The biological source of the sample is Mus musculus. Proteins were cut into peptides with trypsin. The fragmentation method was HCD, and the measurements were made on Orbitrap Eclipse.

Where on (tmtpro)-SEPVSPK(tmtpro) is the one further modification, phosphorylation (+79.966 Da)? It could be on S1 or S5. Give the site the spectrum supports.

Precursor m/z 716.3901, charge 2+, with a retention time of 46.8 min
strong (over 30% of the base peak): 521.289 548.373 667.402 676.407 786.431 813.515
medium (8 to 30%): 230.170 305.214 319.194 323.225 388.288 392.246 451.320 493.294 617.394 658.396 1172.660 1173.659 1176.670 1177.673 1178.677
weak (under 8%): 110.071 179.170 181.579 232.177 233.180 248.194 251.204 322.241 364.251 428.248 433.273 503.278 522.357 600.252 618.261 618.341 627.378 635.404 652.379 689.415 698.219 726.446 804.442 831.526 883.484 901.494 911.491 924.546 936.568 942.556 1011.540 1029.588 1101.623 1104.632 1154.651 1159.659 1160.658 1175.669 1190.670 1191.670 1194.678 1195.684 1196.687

The modification resides on S5; written in full, (tmtpro)-SEPVS(ph)PK(tmtpro). b1 at 392.246, b2 at 521.289 and b3 at 618.341 will fit S5 but will not fit S1.

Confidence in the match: 0.99
Annotated peaks: 451.320 -> y1 +K(tmtpro); 548.373 -> y2 +P; 911.491 -> y5 +PVS(ph); 392.246 -> b1 +(tmtpro)-S; 521.289 -> b2 +E; 618.341 -> b3 +P; 617.394 -> y3-98; 813.515 -> y5-98; 942.556 -> y6-98; 503.278 -> b2-18; 786.431 -> b5-98; 883.484 -> b6-98; 364.251 -> a1; 493.294 -> a2; 667.402 -> p-98^2+; 305.214 -> cleaved tag